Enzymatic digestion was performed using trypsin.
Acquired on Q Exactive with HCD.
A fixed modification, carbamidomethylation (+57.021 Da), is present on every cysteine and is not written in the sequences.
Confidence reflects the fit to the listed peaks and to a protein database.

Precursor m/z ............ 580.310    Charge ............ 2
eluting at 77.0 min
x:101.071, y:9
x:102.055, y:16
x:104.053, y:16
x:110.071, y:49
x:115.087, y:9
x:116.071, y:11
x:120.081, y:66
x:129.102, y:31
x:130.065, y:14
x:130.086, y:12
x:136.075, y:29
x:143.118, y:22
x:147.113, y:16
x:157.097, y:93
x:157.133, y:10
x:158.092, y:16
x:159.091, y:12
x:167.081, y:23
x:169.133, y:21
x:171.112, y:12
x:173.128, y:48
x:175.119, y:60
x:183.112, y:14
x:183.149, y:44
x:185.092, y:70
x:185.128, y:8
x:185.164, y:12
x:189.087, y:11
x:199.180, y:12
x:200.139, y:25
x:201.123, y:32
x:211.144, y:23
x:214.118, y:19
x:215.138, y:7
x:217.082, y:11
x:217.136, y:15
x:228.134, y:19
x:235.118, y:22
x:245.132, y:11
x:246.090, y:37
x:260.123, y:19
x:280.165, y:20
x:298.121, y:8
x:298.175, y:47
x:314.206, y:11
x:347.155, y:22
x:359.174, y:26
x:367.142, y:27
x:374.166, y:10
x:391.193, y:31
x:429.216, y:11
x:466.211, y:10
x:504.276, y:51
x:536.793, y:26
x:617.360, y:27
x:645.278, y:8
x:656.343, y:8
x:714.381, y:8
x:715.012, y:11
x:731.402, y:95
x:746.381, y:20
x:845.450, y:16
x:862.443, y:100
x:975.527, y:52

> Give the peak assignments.
175.12: y1
391.19: y3
504.28: y4
617.36: y5
731.40: y6
862.44: y7
975.53: y8
536.79: y9²⁺
185.09: b2
298.18: b3
429.22: b4
656.34: b6
158.09: y1-NH3
374.17: y3-NH3
714.38: y6-NH3
167.08: b2-H2O
280.17: b3-H2O
157.10: a2
173.13: int(LS-CO)
183.11: int(LS-H2O)
183.15: int(PL-CO)
189.09: int(SE-CO)
200.14: int(NI-CO)
201.12: int(LS)
211.14: int(PL)
217.08: int(SE)
217.14: int(LM-CO)
228.13: int(NI)
245.13: int(LM)
246.09: int(MN)
314.21: int(ILS)
359.17: int(LMN)
102.06: imm E
104.05: imm M

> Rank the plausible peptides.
{"SPLMNILSER": "high, 99%"}

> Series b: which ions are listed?
b2, b3, b4 and b6.